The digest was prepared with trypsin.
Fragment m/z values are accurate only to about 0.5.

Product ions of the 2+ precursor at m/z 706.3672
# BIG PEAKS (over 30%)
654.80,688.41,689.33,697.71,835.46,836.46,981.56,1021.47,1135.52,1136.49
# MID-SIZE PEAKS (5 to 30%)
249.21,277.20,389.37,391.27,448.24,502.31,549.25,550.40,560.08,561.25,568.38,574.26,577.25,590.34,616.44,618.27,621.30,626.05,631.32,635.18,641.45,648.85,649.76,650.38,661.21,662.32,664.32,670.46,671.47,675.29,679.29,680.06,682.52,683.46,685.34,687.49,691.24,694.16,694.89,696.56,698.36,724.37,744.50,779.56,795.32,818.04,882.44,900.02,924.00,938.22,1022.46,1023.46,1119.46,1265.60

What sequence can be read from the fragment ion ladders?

The precursor sits at m/z 706.3672 with charge 2+, so the neutral mass is 1410.720 Da.

The y ions, taken from the C-terminus, build up from water plus a proton (19.018):
y(n) 389.37: +370.35 = residues not identified by this step
y(n) 502.31: +112.94 = L/I
y(n) 631.32: +129.01 = E
y(n) 688.41: +57.09 = G
y(n) 835.46: +147.05 = F
y(n) 1021.47: +186.01 = W
y(n) 1135.52: +114.05 = N
Taking the last y ion from MH+ leaves 276.21 = perhaps E + F, or E + M(+15.99), or L/I + Y (order unknown)

Start at 1.007 (a proton) and follow the b series from the N-terminus:
b2 277.20: +276.19 = perhaps E + F, or E + M(+15.99), or L/I + Y (order unknown)
b3 391.27: +114.07 = N
b4 577.25: +185.98 = W
b5 724.37: +147.12 = F
b(n) 1265.60: +541.23 = residues not identified by this step
Going from the last b ion to the whole peptide (MH+ minus water): 128.12 = K/Q

The complement of y 389.37 lies 242.24 from b 1265.60: perhaps E + L/I, or K/Q + N (order unknown)

Result: [276.19]NWFGEL[242.24](K/Q), incomplete where a mass is shown. I and L are not distinguished.

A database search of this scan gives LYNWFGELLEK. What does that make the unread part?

The gap of 276.19 is LY, calculated 276.147.
The gap of 242.24 is LE, calculated 242.127.
Whole peptide: calculated 1410.718 Da, measured 1410.720.

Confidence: high, 99%
Explained peaks: 389.37 is y3 | 502.31 is y4 | 631.32 is y5 | 688.41 is y6 | 835.46 is y7 | 1021.47 is y8 | 1135.52 is y9 | 568.38 is y9 2+ | 277.20 is b2 | 391.27 is b3 | 577.25 is b4 | 724.37 is b5 | 1265.60 is b10 | 670.46 is y6-H2O | 1119.46 is b9-NH3 | 249.21 is a2 | 549.25 is a4 | 697.71 is parent-H2O 2+ | 836.46 is y7 isotope | 1022.46 is y8 isotope